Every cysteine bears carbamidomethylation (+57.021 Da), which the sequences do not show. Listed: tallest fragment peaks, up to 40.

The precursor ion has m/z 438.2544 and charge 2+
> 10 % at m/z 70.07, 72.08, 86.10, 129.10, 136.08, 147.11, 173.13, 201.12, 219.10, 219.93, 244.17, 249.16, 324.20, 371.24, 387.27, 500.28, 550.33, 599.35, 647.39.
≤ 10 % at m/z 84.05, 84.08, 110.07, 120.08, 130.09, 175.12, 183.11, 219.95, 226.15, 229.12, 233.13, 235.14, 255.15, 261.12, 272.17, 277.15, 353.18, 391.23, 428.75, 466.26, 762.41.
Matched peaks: 70.07 = imm(P); 72.08 = imm(V); 86.10 = imm(L/I); 136.08 = imm(Y); 175.12 = y1; 201.12 = a2; 229.12 = b2; 233.13 = internal-PY-CO; 261.12 = internal-PY; 324.20 = y5++; 387.27 = y3; 550.33 = y4; 647.39 = y5; 762.41 = y6
Matches:
1. LDPYVIR 0.90
2. LYVEVPR 0.05
Calculated mass: 874.4913 Da
Precursor mass error: +3.4 ppm
Bond coverage: 5 of 6
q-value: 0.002
Source protein: Dynein heavy chain, cytoplasmic (Dhc64C, P37276)
Residues: 823-829
Observed mass: 874.494 Da
Residues whose order the peaks leave open: V5-I6

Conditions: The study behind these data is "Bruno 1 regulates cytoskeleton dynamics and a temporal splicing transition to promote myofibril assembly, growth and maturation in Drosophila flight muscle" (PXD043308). Sample origin: Drosophila melanogaster. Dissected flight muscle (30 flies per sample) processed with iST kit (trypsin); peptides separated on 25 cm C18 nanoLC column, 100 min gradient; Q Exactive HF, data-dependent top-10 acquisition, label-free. Sample conditions: material: flight muscle. Cleavage enzyme: trypsin. Acquisition details: instrument Q Exactive HF, fragmentation HCD.